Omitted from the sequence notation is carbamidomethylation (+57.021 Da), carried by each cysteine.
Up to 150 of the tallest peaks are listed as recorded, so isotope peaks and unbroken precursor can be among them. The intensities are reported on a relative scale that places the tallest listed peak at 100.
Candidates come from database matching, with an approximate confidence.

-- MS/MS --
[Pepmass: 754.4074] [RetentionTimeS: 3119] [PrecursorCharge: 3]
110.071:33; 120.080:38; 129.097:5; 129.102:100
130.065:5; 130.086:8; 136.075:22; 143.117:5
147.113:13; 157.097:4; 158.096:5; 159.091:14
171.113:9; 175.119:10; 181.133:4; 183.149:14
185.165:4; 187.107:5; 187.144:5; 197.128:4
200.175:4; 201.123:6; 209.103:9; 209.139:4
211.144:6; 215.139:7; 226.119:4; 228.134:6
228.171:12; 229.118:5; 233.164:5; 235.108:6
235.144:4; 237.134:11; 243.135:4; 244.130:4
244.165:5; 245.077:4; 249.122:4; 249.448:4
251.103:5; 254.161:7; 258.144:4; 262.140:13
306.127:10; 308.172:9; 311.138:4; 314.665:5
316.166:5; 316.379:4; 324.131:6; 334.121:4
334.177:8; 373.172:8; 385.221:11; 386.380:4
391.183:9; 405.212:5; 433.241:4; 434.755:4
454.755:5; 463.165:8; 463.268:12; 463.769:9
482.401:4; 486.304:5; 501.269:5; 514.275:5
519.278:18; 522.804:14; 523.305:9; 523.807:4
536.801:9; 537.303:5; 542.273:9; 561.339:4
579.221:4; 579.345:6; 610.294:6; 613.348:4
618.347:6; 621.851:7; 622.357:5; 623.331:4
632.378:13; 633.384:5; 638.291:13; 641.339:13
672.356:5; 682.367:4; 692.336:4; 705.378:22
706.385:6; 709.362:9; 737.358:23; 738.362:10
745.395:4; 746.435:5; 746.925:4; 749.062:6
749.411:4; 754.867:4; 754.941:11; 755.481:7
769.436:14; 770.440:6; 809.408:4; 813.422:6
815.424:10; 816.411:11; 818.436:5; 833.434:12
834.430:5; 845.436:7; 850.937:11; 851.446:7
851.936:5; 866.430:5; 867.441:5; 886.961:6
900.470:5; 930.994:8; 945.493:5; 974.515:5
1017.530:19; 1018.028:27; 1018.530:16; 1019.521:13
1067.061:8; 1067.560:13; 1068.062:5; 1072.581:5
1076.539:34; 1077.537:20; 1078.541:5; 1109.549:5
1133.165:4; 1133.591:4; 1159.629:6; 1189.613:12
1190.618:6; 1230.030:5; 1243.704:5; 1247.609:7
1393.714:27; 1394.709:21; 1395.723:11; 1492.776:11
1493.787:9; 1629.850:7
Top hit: KVSFVAHVGFLGWQSVKEDK, secure, 99%
PTMs: none | Monoisotopic mass: 2260.2004 Da | Mass error: -0.0 ppm | Intensity explained: 63% | Bonds covered: 18 of 19 | Observed mass: 2260.200 Da
Labelled peaks: 147.113 y1 | 262.140 y2 | 391.183 y3 | 519.278 y4 | 618.347 y5 | 705.378 y6 | 833.434 y7 | 1019.521 y8 | 1076.539 y9 | 1189.613 y10 | 1393.714 y12 | 1492.776 y13 | 1629.850 y14 | 815.424 y14(2+) | 850.937 y15(2+) | 900.470 y16(2+) | 1017.530 y18(2+) | 1067.061 y19(2+) | 228.171 b2 | 561.339 b5 | 632.378 b6 | 769.436 b7 | 385.221 b7(2+) | 434.755 b8(2+) | 463.268 b9(2+) | 536.801 b10(2+) | 621.851 b12(2+) | 129.102 y1-H2O | 130.086 y1-NH3 | 244.130 y2-H2O | 373.172 y3-H2O | 501.269 y4-H2O | 816.411 y7-NH3 | 211.144 b2-NH3 | 454.755 b9-NH3(2+) | 613.348 b12-NH3(2+) | 200.175 a2 | 143.117 internal VA-CO | 157.097 internal VG | 171.113 internal VA | 187.107 internal VS | 209.103 internal AH | 209.139 internal HV-CO | 235.108 internal SF | 237.134 internal HV | 245.077 internal ED | 258.144 internal KE | 308.172 internal VAH | 316.166 internal VSF-H2O | 334.177 internal VSF | 405.212 internal SFVA | 433.241 internal VSFV | 110.071 immonium H | 120.080 immonium F | 159.091 immonium W | 463.769 b9(2+) 13C | 537.303 b10(2+) 13C | 622.357 b12(2+) 13C | 633.384 b6 13C | 706.385 y6 13C | 770.440 b7 13C | 1018.028 y18(2+) 13C | 1018.530 y18(2+) 13C2 | 1067.560 y19(2+) 13C | 1068.062 y19(2+) 13C2 | 1077.537 y9 13C | 1078.541 y9 13C2 | 1190.618 y10 13C | 1394.709 y12 13C | 1395.723 y12 13C2 | 1493.787 y13 13C

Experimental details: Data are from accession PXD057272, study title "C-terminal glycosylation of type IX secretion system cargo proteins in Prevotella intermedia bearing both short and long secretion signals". This sample is of Prevotella intermedia ATCC 25611 = DSM 20706 origin. The sample: strain: ATCC 25611; medium: brain-heart infusion and tryptic soy broth with hemin, vitamin K and cysteine; time: 24 h growth. Digestion was done with trypsin. Recorded on Orbitrap Fusion Lumos.